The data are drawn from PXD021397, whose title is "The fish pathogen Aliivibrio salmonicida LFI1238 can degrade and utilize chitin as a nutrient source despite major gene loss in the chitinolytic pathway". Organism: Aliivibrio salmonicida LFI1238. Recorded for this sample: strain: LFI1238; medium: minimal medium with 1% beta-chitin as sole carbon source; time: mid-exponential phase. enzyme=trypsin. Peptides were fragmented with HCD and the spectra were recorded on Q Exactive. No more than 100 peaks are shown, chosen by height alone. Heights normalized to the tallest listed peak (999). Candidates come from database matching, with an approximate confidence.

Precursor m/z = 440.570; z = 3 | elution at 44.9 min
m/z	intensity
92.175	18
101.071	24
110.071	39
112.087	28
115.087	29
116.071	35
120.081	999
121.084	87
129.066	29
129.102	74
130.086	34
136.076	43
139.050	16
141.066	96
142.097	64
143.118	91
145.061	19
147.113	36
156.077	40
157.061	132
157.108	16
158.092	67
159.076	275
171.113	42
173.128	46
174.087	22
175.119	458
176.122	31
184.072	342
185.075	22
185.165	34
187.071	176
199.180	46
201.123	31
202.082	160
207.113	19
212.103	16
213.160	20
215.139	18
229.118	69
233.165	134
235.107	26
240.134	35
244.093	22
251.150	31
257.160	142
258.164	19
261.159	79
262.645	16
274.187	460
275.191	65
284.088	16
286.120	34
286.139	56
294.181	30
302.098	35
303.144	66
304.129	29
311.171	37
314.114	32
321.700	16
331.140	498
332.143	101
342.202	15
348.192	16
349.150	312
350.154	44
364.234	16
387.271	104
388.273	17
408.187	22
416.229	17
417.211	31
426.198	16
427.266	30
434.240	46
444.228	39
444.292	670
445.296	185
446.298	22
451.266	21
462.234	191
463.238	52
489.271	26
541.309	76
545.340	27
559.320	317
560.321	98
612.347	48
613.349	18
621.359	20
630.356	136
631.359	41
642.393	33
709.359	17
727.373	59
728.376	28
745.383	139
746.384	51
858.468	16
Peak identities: y(1) 175.119; y(2) 274.187; y(3) 387.271; y(4) 444.292; y(5) 559.320; y(6) 630.356; y(7) 745.383; y(8) 858.468; b(2) 202.082; b(3) 349.150; b(4) 462.234; y(1)-H2O 157.108; y(1)-NH3 158.092; y(2)-NH3 257.160; y(4)-NH3 427.266; y(5)-H2O 541.309; y(6)-H2O 612.347; y(7)-H2O 727.373; b(2)-H2O 184.072; b(3)-H2O 331.140; b(4)-H2O 444.228; a(2) 174.087; a(4) 434.240; int(GL-CO) 143.118; int(DA-CO) 159.076; int(GL) 171.113; int(LV-CO) 185.165; int(DA) 187.071; int(ID-CO) 201.123; int(SF-CO) 207.113; int(LV) 213.160; int(ID) 229.118; int(FL-CO) 233.165; int(SF) 235.107; int(ADG) 244.093; int(FL) 261.159; int(DGL) 286.139; int(DAD) 302.098; int(LID) 342.202; int(SFL) 348.192; int(FLID) 489.271; imm(R-NH3) 112.087; imm(F) 120.081; imm(F) isotope 121.084; y(1) isotope 176.122; b(2)-H2O isotope 185.075; y(2)-NH3 isotope 258.164; y(2) isotope 275.191; b(3)-H2O isotope 332.143; b(3) isotope 350.154; y(3) isotope 388.273; y(4) isotope 445.296; y(4) 2nd isotope 446.298; b(4) isotope 463.238; y(5) isotope 560.321; y(6)-H2O isotope 613.349; y(6) isotope 631.359; y(7)-H2O isotope 728.376; y(7) isotope 746.384
Peptide: (cam)-GSFLIDADGLVR 0.75; else none of these 0.25
Measured neutral mass: 1318.688 Da